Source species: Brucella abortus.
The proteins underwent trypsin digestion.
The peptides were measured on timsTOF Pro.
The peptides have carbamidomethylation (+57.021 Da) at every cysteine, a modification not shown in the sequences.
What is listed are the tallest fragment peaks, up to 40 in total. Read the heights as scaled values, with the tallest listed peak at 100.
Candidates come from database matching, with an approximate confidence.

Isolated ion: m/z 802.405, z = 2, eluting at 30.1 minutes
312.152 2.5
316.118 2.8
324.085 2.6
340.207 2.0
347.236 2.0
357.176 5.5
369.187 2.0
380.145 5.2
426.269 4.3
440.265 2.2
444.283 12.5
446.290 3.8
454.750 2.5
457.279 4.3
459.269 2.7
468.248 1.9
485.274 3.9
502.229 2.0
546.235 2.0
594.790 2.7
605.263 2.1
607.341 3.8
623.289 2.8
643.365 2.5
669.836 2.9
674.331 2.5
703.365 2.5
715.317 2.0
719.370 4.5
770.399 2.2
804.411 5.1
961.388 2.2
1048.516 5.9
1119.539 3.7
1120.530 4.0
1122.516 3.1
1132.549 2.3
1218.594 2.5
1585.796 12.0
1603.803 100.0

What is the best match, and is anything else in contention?
KAADVAYDYYPSLK
Confidence: near certain, 99%

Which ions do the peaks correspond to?
y3 347.236 | y4 444.283 | y5 607.341 | y6 770.399 | y8 1048.516 | y9 1119.539 | y10 1218.594 | b5 485.274 | b7 719.370 | y4-H2O 426.269 | b5-NH3 468.248 | a5 457.279 | p 1603.803

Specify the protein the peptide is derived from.
D-isomer specific 2-hydroxyacid dehydrogenase family protein (BruAb2_0251, Q579J7), residues 178 to 191.

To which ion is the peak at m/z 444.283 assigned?
The peak at m/z 444.283 belongs to y4, i.e. the last 4 residues (PSLK), charge 1+.

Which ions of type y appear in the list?
y3, y4, y5, y6, y8, y9 and y10.

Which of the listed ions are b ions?
b5 and b7.